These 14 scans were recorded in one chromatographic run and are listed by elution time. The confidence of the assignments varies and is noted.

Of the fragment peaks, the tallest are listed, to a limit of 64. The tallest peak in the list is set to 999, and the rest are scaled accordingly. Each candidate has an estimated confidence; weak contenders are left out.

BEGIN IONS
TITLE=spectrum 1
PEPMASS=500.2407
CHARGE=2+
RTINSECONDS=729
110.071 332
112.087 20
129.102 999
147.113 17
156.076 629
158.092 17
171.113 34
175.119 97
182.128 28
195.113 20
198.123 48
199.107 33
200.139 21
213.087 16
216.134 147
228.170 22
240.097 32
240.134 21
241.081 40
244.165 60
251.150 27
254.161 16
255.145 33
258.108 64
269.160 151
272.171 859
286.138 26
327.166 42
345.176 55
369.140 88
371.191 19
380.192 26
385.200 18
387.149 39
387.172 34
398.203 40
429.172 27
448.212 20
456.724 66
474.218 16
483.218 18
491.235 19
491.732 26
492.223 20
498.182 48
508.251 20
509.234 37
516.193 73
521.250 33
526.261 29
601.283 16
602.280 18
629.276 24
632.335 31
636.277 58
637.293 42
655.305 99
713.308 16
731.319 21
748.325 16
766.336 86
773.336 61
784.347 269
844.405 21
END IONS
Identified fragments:
156.076  y1
269.160  y2
398.203  y3
526.261  y4
655.305  y5
784.347  y6
456.724  y7²⁺
216.134  b2
345.176  b3
474.218  b4
602.280  b5
731.319  b6
844.405  b7
251.150  y2-H2O
380.192  y3-H2O
508.251  y4-H2O
509.234  y4-NH3
637.293  y5-H2O
766.336  y6-H2O
448.212  y7-NH3²⁺
198.123  b2-H2O
199.107  b2-NH3
327.166  b3-H2O
713.308  b6-H2O
491.235  prec-H2O²⁺
491.732  prec-NH3²⁺
240.097  int EQ-H2O
258.108  int EQ
369.140  int EEQ-H2O
371.191  int QEL
387.149  int EEQ
516.193  int EEQE
110.071  imm(H)
Top candidate: SKEEQELH, probability 0.99
Matched intensity: 49%; Order not shown by the fragments: none

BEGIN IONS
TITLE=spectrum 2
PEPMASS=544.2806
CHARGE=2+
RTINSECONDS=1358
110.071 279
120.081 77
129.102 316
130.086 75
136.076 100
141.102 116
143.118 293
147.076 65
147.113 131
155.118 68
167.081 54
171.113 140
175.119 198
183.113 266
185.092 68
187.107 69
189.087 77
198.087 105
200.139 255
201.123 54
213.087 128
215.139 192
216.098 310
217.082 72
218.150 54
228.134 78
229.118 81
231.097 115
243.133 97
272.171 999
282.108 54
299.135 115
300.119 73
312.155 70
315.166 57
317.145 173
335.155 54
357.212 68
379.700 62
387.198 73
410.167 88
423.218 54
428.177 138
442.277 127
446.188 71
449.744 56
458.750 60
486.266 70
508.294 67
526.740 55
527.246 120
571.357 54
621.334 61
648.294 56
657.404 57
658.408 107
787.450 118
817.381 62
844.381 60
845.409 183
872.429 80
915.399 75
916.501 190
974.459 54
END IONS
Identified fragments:
147.113  y1
218.150  y2
621.334  y5
379.700  y6²⁺
423.218  y7²⁺
974.459  y8
243.133  b2
129.102  y1-H2O
130.086  y1-NH3
200.139  y2-H2O
201.123  y2-NH3
312.155  b3-H2O
215.139  a2
110.071  imm(H)
120.081  imm(F)
Top candidate: IESHQFQAK, probability 0.95
Matched intensity: 23%; Order not shown by the fragments: Q5-Q7

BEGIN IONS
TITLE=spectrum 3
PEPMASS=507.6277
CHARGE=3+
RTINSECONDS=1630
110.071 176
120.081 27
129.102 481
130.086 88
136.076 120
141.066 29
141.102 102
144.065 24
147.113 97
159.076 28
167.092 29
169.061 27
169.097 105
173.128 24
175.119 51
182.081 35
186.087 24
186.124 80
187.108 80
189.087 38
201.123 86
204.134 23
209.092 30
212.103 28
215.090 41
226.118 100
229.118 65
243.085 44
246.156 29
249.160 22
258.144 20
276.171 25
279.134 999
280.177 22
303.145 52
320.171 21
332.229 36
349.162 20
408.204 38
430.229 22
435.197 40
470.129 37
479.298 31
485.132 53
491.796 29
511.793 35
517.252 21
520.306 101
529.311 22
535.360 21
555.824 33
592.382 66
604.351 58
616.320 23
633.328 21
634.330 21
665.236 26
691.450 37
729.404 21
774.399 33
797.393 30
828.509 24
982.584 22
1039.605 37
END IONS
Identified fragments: no ion series assigned
Top candidate: none found

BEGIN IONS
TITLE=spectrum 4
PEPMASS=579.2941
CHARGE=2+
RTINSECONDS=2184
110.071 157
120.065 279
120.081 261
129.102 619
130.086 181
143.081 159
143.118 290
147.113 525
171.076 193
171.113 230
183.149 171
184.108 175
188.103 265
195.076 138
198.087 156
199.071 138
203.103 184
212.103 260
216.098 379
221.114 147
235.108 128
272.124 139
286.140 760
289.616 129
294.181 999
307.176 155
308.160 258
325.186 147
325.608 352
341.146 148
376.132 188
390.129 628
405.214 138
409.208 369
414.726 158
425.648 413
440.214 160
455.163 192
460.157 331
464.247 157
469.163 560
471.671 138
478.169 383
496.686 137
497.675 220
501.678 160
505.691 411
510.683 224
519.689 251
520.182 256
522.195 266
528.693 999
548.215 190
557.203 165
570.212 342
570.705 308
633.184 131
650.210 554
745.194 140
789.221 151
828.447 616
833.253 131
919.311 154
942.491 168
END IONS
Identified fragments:
147.113  y1
828.447  y7
414.726  y7²⁺
942.491  y8
216.098  b2
129.102  y1-H2O
130.086  y1-NH3
198.087  b2-H2O
199.071  b2-NH3
188.103  a2
Top candidate: NTNPNEVLEK, probability 0.65

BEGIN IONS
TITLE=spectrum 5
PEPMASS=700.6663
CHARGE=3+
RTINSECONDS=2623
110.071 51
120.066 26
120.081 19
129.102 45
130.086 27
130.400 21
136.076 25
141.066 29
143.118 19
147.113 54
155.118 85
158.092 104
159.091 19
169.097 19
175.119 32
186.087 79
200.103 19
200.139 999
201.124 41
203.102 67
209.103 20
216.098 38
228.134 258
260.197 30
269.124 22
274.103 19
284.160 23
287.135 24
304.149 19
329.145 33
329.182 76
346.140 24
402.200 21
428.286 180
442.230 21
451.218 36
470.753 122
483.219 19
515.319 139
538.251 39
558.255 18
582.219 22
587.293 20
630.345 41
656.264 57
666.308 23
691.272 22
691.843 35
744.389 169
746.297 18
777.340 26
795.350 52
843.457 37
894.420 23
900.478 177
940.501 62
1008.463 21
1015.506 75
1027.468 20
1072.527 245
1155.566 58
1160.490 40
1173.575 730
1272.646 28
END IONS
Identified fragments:
147.113  y1
940.501  y7
470.753  y7²⁺
209.103  b2
691.272  b6
346.140  b6²⁺
1160.490  b11
129.102  y1-H2O
130.086  y1-NH3
287.135  y4-NH3²⁺
110.071  imm(H)
159.091  imm(W)
Top candidate: HAC(cam)AHNPTGVDPRPEQWK, probability 0.75

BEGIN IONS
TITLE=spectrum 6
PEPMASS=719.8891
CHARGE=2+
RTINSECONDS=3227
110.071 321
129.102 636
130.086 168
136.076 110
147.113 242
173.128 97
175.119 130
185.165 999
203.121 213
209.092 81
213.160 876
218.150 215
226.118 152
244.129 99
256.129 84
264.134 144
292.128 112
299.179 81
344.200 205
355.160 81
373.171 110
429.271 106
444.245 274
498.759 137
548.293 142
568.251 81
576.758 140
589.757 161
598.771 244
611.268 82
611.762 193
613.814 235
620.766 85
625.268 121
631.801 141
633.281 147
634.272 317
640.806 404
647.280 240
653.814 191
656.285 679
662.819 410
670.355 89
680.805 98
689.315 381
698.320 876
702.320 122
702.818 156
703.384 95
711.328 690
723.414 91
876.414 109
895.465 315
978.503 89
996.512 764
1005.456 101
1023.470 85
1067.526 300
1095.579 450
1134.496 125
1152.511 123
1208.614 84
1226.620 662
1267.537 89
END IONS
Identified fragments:
147.113  y1
218.150  y2
723.414  y6
895.465  y8
996.512  y9
498.759  y9²⁺
1095.579  y10
548.293  y10²⁺
1226.620  y11
613.814  y11²⁺
670.355  y12²⁺
213.160  b2
344.200  b3
129.102  y1-H2O
130.086  y1-NH3
978.503  y9-H2O
1208.614  y11-H2O
185.165  a2
373.171  int VTGD
110.071  imm(H)
Top candidate: VIMVTGDH(cam)PITAK, probability 0.70

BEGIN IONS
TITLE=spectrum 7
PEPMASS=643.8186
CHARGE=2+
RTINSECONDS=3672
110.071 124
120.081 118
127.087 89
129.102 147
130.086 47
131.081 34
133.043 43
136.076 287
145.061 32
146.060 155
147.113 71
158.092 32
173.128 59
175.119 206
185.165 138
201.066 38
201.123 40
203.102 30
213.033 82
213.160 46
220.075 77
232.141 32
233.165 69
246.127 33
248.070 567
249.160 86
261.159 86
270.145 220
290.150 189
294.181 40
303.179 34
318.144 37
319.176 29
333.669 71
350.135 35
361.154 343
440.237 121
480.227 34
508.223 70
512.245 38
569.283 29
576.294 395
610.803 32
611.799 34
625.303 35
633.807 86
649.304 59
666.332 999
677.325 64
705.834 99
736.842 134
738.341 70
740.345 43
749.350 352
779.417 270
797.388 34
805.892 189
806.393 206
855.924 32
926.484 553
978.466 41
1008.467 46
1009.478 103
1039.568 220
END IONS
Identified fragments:
175.119  y1
232.141  y2
303.179  y3
440.237  y4
569.283  y5
666.332  y6
333.669  y6²⁺
779.417  y7
926.484  y8
1039.568  y9
248.070  b2
361.154  b3
508.223  b4
158.092  y1-NH3
649.304  y6-NH3
220.075  a2
480.227  a4
233.165  int IF-CO
261.159  int IF
110.071  imm(H)
120.081  imm(F)
133.043  imm(C(cam))
Top candidate: SC(cam)IFLPEHAGR, probability 0.99
Matched intensity: 51%; Order not shown by the fragments: S1-C2

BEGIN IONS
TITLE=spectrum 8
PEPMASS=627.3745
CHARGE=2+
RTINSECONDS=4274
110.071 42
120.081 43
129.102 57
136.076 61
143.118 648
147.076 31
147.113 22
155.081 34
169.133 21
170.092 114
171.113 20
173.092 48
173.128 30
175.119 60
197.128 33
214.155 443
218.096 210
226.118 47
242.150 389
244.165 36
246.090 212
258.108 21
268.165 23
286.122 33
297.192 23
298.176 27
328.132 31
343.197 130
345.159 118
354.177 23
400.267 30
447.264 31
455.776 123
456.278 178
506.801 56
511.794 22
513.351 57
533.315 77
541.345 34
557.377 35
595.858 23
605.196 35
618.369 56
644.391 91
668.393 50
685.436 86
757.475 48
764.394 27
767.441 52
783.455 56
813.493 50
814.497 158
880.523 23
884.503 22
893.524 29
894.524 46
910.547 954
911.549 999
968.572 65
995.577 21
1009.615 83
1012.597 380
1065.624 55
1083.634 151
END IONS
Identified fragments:
147.113  y1
244.165  y2
400.267  y3
513.351  y4
644.391  y5
757.475  y6
814.497  y7
911.549  y8
456.278  y8²⁺
1012.597  y9
506.801  y9²⁺
1083.634  y10
171.113  b1
242.150  b2
343.197  b3
129.102  y1-H2O
894.524  y8-NH3
995.577  y9-NH3
1065.624  y10-H2O
533.315  y10-H2O²⁺
143.118  a1
214.155  a2
618.369  prec-H2O²⁺
155.081  int PG
173.092  int AT
268.165  int PGL
668.393  int PGLMIR
Top candidate: (cam)-LATPGLMIRPK, probability 0.80

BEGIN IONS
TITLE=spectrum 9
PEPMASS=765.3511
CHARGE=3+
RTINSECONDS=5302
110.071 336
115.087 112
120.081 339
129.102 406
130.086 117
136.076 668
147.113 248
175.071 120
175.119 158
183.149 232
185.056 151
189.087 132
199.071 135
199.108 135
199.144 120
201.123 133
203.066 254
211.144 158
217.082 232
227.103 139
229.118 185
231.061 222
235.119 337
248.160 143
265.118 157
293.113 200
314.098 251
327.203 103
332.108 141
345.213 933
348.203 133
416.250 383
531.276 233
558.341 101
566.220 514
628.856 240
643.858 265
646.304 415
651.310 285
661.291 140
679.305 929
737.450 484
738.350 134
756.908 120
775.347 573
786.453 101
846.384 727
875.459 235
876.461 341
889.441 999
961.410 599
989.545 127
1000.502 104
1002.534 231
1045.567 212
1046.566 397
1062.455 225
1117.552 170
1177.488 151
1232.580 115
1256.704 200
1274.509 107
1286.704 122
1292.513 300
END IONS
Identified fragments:
147.113  y1
248.160  y2
345.213  y3
416.250  y4
531.276  y5
646.304  y6
775.347  y7
846.384  y8
961.410  y9
1062.455  y10
1177.488  y11
1292.513  y12
203.066  b2
332.108  b3
566.220  b5
679.305  b6
889.441  b8
1002.534  b9
1117.552  b10
1232.580  b11
129.102  y1-H2O
130.086  y1-NH3
327.203  y3-H2O
1274.509  y12-H2O
185.056  b2-H2O
314.098  b3-H2O
661.291  b6-H2O
175.071  a2
651.310  a6
183.149  int IP-CO
189.087  int SE-CO
199.071  int SE-H2O
199.108  int PT
201.123  int ID-CO
211.144  int IP
217.082  int SE
227.103  int EP
229.118  int ID
231.061  int DD
235.119  int PH
348.203  int PHI
558.341  int PHIPL
110.071  imm(H)
Top candidate: DSEPHIPLIDDTDAEDDAPTK, probability 0.99
Matched intensity: 72%; Order not shown by the fragments: D1-S2, P4-H5, P7-L8

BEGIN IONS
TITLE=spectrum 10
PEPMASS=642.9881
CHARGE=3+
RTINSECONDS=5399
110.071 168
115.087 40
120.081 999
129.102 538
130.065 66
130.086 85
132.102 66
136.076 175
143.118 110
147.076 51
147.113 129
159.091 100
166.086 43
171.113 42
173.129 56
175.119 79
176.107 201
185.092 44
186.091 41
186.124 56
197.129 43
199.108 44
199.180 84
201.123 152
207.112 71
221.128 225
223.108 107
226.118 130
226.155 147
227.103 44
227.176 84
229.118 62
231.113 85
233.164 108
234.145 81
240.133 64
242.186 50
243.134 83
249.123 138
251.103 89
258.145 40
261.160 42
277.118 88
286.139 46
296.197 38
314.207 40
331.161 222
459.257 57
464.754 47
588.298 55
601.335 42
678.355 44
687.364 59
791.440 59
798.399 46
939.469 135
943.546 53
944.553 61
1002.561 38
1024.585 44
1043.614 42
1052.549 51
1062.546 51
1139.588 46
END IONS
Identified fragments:
331.161  y3
459.257  y4
588.298  y5
687.364  y6
1062.546  y9
249.123  b2
286.139  y5-NH3²⁺
231.113  b2-H2O
221.128  a2
601.335  int PKFEV
120.081  imm(F)
Top candidate: FTFEDPKFEVVEKPQS, probability 0.90
Matched intensity: 31%; Order not shown by the fragments: F1-T2, F3-K7, F8-V10, P14-S16

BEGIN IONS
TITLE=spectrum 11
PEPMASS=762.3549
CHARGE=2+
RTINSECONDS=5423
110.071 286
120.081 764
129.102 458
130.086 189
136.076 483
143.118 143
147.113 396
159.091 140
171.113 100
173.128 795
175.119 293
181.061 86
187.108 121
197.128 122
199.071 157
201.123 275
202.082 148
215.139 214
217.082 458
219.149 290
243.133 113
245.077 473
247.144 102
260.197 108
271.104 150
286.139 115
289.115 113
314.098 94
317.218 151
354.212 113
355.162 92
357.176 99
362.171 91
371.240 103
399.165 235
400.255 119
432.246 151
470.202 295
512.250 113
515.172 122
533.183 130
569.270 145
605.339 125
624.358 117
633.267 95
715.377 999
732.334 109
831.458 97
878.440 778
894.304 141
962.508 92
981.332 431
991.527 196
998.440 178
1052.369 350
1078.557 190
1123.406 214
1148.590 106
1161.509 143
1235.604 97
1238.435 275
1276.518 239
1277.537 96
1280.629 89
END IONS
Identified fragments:
147.113  y1
317.218  y3
432.246  y4
715.377  y6
878.440  y7
991.527  y8
1078.557  y9
245.077  b2
533.183  b5
129.102  y1-H2O
130.086  y1-NH3
314.098  b3-H2O
515.172  b5-H2O
217.082  a2
271.104  int SNS-H2O
286.139  int DAV
289.115  int SNS
399.165  int PWD
470.202  int PWDA
569.270  int PWDAV
136.076  imm(Y)
159.091  imm(W)
Top candidate: DESNSIYPWDAVK, probability 0.99
Matched intensity: 45%; Order not shown by the fragments: D1-E2, S3-N4, P8-W9, A11-V12

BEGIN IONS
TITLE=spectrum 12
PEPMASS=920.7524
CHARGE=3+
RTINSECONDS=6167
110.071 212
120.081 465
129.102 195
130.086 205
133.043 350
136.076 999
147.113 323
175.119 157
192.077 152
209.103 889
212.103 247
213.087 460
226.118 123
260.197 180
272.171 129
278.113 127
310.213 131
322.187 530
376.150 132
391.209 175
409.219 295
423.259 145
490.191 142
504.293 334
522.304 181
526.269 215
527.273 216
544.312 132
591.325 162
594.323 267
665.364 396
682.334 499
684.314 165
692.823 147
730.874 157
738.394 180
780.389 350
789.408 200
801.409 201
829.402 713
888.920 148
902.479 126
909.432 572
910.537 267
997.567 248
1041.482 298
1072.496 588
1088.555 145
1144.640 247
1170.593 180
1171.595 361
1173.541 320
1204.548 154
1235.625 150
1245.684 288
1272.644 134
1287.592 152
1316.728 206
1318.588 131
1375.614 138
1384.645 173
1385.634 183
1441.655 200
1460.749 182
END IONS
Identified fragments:
147.113  y1
260.197  y2
423.259  y3
594.323  y5
665.364  y6
780.389  y7
909.432  y8
1072.496  y9
1173.541  y10
1287.592  y11
1384.645  y12
692.823  y12²⁺
1441.655  y13
209.103  b2
322.187  b3
409.219  b4
522.304  b5
682.334  b6
829.402  b7
1041.482  b9
1204.548  b10
1318.588  b11
1375.614  b12
129.102  y1-H2O
130.086  y1-NH3
684.314  y12-NH3²⁺
391.209  b4-H2O
504.293  b5-H2O
801.409  a7
212.103  int PN
213.087  int PD
278.113  int YN
376.150  int PDY
490.191  int PDYN
110.071  imm(H)
120.081  imm(F)
133.043  imm(C(cam))
136.076  imm(Y)
Top candidate: AHLSIC(cam)FPDYNGPNTYEDAGNYIK with an M+1 precursor, probability 0.99
Matched intensity: 71%; Order not shown by the fragments: A1-H2, P8-D9, G20-N21

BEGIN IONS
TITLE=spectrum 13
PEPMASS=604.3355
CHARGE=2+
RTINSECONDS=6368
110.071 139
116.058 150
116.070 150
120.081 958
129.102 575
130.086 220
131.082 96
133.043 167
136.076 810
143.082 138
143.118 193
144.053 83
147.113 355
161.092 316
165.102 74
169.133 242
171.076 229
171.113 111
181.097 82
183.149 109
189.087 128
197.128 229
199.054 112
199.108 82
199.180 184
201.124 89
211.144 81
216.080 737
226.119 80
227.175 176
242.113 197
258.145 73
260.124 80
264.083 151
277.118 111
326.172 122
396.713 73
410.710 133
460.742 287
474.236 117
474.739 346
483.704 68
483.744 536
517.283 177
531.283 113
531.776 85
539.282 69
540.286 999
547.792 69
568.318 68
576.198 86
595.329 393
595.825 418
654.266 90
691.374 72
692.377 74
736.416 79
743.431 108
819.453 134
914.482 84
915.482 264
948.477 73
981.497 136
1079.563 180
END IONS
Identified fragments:
147.113  y1
981.497  y8
547.792  y9²⁺
227.175  b2
691.374  b6
948.477  b8
129.102  y1-H2O
130.086  y1-NH3
539.282  y9-NH3²⁺
199.180  a2
595.329  prec-H2O²⁺
595.825  prec-NH3²⁺
Top candidate: ILLAELEQLK with a calcium ion in place of two protons (+37.947 Da); the site is not settled, probability 0.60

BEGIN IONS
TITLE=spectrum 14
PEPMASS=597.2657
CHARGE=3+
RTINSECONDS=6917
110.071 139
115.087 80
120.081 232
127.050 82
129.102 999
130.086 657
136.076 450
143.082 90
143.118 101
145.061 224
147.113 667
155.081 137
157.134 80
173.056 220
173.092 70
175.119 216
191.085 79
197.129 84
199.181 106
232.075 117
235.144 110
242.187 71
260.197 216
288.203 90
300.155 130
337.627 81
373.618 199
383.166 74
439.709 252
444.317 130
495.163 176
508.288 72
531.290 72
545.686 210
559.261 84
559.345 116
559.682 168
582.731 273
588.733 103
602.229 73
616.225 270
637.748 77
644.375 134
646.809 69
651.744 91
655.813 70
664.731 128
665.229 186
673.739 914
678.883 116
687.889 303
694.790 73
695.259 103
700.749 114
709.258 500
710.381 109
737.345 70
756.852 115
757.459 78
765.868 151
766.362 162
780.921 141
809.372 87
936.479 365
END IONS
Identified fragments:
147.113  y1
260.197  y2
444.317  y4
559.345  y5
655.813  y11²⁺
737.345  y12²⁺
809.372  y14²⁺
173.056  b2
129.102  y1-H2O
130.086  y1-NH3
242.187  y2-H2O
646.809  y11-H2O²⁺
756.852  y13-H2O²⁺
145.061  a2
300.155  int LDA
136.076  imm(Y)
Top candidate: DGSGYIDENELDALLK with a calcium ion in place of two protons (+37.947 Da); the site is not settled, probability 0.90

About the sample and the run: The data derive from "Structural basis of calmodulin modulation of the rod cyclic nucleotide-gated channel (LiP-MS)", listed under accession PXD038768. Sample organism: Bos taurus. Sample details: material: rod outer segment membranes. Digestion was done with trypsin. Instrument: Orbitrap Exploris 480; fragmentation: HCD.